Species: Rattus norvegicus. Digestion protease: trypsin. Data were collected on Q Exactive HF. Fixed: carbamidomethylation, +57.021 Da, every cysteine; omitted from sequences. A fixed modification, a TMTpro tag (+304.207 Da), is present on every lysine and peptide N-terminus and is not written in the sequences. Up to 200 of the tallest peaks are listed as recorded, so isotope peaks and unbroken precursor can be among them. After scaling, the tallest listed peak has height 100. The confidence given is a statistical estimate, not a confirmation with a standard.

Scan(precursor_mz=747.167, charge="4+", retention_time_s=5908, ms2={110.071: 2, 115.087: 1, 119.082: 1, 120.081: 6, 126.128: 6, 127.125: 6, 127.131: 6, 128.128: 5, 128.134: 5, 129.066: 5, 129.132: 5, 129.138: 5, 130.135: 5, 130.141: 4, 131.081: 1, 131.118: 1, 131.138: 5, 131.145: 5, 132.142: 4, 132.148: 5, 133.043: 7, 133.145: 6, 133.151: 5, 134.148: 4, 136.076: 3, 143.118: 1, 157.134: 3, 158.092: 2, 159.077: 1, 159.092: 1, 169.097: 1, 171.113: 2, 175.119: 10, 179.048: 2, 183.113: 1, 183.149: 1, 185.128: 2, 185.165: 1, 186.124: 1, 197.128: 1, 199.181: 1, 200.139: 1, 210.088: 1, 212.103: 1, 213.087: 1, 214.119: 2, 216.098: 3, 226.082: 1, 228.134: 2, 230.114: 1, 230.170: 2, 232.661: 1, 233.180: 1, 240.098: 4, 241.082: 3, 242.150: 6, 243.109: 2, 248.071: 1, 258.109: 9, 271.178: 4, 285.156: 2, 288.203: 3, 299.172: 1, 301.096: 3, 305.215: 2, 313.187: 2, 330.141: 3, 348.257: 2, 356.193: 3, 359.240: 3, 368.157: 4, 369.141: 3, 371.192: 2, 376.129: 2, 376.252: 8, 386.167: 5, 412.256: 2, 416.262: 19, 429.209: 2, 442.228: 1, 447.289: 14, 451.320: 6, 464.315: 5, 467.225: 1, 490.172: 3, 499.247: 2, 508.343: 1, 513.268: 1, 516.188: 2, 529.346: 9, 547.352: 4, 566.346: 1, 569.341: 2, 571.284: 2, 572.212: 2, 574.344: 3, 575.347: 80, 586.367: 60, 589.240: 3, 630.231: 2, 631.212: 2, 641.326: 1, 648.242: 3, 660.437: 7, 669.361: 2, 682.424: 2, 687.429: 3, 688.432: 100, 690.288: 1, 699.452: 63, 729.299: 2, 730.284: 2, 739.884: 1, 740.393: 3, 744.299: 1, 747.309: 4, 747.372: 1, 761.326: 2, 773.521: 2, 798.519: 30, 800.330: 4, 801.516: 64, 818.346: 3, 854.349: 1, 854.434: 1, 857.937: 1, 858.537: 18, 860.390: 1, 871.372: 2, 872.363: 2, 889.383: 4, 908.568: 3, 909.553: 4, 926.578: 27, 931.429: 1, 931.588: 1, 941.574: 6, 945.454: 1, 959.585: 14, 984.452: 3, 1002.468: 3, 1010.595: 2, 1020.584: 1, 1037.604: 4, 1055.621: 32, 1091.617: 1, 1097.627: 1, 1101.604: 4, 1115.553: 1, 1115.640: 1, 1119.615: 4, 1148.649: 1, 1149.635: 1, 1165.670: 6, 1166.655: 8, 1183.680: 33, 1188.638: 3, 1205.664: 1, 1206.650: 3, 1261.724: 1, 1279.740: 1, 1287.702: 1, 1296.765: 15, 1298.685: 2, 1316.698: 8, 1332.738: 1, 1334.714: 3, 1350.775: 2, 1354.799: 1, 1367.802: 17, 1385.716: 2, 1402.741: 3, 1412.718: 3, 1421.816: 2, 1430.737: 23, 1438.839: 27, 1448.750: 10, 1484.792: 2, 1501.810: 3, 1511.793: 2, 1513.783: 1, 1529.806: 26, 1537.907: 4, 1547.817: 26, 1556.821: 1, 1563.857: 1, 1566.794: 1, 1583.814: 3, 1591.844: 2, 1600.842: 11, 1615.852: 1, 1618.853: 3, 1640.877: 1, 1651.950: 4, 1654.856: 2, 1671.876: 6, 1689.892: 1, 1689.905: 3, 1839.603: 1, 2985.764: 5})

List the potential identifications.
{"AAQLIGTCSQNVAAIQEQVLGLGALR": "very high, 99%"}

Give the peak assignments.
* 175.12 = y1
* 288.20 = y2
* 359.24 = y3
* 416.26 = y4
* 529.35 = y5
* 586.37 = y6
* 699.45 = y7
* 798.52 = y8
* 926.58 = y9
* 1055.62 = y10
* 1183.68 = y11
* 1296.77 = y12
* 1367.80 = y13
* 1438.84 = y14
* 1537.91 = y15
* 1651.95 = y16
* 376.25 = b1
* 447.29 = b2
* 575.35 = b3
* 688.43 = b4
* 801.52 = b5
* 858.54 = b6
* 959.59 = b7
* 1119.62 = b8
* 1206.65 = b9
* 1334.71 = b10
* 1448.75 = b11
* 1547.82 = b12
* 1618.85 = b13
* 1689.91 = b14
* 158.09 = y1-NH3
* 271.18 = y2-NH3
* 569.34 = y6-NH3
* 682.42 = y7-NH3
* 909.55 = y9-NH3
* 1037.60 = y10-H2O
* 1165.67 = y11-H2O
* 1166.66 = y11-NH3
* 1279.74 = y12-NH3
* 1350.78 = y13-NH3
* 1421.82 = y14-NH3
* 941.57 = b7-H2O
* 1101.60 = b8-H2O
* 1188.64 = b9-H2O
* 1316.70 = b10-H2O
* 1430.74 = b11-H2O
* 1529.81 = b12-H2O
* 1600.84 = b13-H2O
* 1671.88 = b14-H2O
* 348.26 = a1
* 547.35 = a3
* 660.44 = a4
* 773.52 = a5
* 931.59 = a7
* 1091.62 = a8
* 129.07 = int(GA)
* 131.08 = int(GT-CO)
* 143.12 = int(IG-CO)
* 157.13 = int(AI-CO)
* 159.08 = int(GT)
* 171.11 = int(IG)
* 185.13 = int(AI)
* 186.12 = int(NV-CO)
* 200.14 = int(QV-CO)
* 214.12 = int(NV)
* 216.10 = int(SQ)
* 228.13 = int(QV)
* 230.11 = int(QE-CO)
* 240.10 = int(QE-H2O)
* 242.15 = int(QL)
* 243.11 = int(QN)
* 248.07 = int(CS)
* 258.11 = int(QE)
* 285.16 = int(NVA)
* 299.17 = int(GLGA)
* 313.19 = int(AQL)
* 330.14 = int(SQN)
* 356.19 = int(NVAA)
* 368.16 = int(QEQ-H2O)
* 371.19 = int(IQE)
* 376.13 = int(CSQ)
* 386.17 = int(QEQ)
* 412.26 = int(QLIG)
* 429.21 = int(SQNV)
* 442.23 = int(AIQE)
* 490.17 = int(CSQN)
* 133.04 = imm C(cam)
* 305.22 = intact tag
* 126.13 = reporter ion
* 127.13 = reporter ion
* 127.13 = reporter ion
* 128.13 = reporter ion
* 128.13 = reporter ion
* 129.13 = reporter ion
* 129.14 = reporter ion
* 130.14 = reporter ion
* 130.14 = reporter ion
* 131.14 = reporter ion
* 131.15 = reporter ion
* 132.14 = reporter ion
* 132.15 = reporter ion
* 133.15 = reporter ion
* 133.15 = reporter ion
* 134.15 = reporter ion

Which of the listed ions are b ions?
b1, b2, b3, b4, b5, b6, b7, b8, b9, b10, b11, b12, b13 and b14.